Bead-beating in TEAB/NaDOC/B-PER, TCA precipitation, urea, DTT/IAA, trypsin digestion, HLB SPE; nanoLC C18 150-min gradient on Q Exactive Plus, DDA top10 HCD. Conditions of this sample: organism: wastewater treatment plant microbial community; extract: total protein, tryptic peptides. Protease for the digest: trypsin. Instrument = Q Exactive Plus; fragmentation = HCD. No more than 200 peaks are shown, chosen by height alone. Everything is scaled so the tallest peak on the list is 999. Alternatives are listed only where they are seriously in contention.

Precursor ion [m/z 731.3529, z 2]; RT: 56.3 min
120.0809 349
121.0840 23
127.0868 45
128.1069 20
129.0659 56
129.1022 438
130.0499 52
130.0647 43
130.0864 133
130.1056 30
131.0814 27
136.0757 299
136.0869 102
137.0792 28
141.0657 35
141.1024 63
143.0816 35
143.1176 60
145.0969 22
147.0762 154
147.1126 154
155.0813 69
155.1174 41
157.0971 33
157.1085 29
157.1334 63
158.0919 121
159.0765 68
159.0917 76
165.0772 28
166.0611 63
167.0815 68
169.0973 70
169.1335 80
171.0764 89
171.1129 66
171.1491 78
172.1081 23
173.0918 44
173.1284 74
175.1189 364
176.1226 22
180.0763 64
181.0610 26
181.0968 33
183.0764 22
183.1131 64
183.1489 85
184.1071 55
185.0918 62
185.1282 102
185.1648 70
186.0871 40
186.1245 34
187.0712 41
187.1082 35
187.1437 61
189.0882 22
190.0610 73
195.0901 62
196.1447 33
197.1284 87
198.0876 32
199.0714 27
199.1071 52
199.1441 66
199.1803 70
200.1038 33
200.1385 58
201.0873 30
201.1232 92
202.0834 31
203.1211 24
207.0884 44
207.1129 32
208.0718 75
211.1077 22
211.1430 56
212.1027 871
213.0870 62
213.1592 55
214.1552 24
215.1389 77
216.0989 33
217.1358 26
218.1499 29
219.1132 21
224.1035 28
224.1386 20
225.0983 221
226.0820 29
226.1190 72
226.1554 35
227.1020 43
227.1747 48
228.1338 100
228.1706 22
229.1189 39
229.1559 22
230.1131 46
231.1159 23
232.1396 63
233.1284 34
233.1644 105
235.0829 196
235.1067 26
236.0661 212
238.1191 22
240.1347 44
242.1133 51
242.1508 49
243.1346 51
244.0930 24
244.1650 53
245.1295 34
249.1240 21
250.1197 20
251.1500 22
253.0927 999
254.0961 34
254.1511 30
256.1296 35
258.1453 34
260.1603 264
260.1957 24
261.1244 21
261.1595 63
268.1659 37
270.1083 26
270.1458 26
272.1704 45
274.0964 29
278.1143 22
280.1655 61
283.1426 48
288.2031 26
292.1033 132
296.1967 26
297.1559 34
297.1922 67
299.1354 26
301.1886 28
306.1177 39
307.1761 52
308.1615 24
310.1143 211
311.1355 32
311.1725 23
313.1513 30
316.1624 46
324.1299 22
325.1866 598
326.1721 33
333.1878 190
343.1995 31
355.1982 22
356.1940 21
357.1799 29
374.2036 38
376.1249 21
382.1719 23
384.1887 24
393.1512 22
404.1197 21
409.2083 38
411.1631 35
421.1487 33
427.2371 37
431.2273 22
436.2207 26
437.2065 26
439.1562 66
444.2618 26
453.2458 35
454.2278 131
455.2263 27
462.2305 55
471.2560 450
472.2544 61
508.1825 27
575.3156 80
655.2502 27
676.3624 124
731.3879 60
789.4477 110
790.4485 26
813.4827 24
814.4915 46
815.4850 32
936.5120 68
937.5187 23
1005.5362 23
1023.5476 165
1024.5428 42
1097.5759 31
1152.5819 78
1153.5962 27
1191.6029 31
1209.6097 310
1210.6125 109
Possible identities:
1. DHGESFLTLETGR	99%
Modifications: none; Molecular formula: C62H96N18O23; Explained intensity: 30%; Bonds covered: 11 of 12; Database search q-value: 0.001; From protein: Glutamate/aspartate periplasmic-binding protein (gltI_2, A0A080LTJ0); Position in protein: 185-197; Measured neutral mass: 1460.691 Da; Order not fixed by the main ion series: D1-H2
Assignments:
253.0927 → b2
175.1189 → y1
120.0809 → F immonium
1209.6097 → y11
225.0983 → a2
310.1143 → b3
235.0829 → b2-H2O
333.1878 → y3
1023.5476 → y9
292.1033 → b3-H2O
676.3624 → y6
158.0919 → y1-NH3
789.4477 → y7
1210.6125 → y11 isotope
575.3156 → y5
1152.5819 → y10
936.5120 → y8
439.1562 → b4
232.1396 → y2
462.2305 → y4
316.1624 → y3-NH3
1024.5428 → y9 isotope
306.1177 → int(HGE-H2O)
411.1631 → a4
254.0961 → b2 isotope
421.1487 → b4-H2O
1191.6029 → y11-H2O
157.1085 → y1-H2O
508.1825 → b5-H2O
655.2502 → b6-H2O
790.4485 → y7 isotope
937.5187 → y8 isotope
121.0840 → F immonium isotope
1005.5362 → y9-H2O
324.1299 → int(HGE)
176.1226 → y1 isotope